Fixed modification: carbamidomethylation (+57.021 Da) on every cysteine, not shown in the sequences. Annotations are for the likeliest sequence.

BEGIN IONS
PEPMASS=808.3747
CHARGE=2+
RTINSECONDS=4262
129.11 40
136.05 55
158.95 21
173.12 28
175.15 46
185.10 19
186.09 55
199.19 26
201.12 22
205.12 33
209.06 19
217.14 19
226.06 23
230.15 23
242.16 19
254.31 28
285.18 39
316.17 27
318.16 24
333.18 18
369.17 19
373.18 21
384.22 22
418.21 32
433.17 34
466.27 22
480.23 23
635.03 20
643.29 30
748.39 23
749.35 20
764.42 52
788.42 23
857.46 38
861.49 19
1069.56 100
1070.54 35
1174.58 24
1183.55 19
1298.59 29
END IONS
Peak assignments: y9 = 1069.56, imm. Y = 136.05, y1 = 175.15, y7 = 857.46, y9 isotope = 1070.54, b4 = 433.17, b2 = 205.12, y5 = 643.29, y11 = 1298.59, y3-NH3 = 316.17, b3 = 318.16, y4 = 480.23, y10 = 1183.55, y3 = 333.18
Candidates, best first: {"M(ox)GLDNPDTLYFGTR": 0.99}
Modifications: oxidation on M1
Mass error: +0.0 ppm
Intensity explained: 43%
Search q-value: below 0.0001
Protein: DUF1214 domain-containing protein (MSMEG_5932, A0R4S0)
Taxon: Mycolicibacterium smegmatis
Stretches of unproven order: M1-G2, P6-D7, T8-L9, G12-T13

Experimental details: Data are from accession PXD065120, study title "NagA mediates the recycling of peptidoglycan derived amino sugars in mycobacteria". This one is from Mycolicibacterium smegmatis. The sample: material: whole cells; medium: Middlebrook 7H9; time: mid-exponential phase (OD600 0.8); genotype: nagA deletion mutant. Peptides were produced with trypsin as the protease. Measurements were performed with Orbitrap Fusion as the instrument. The fragment scans are low resolution (about ±0.5 m/z).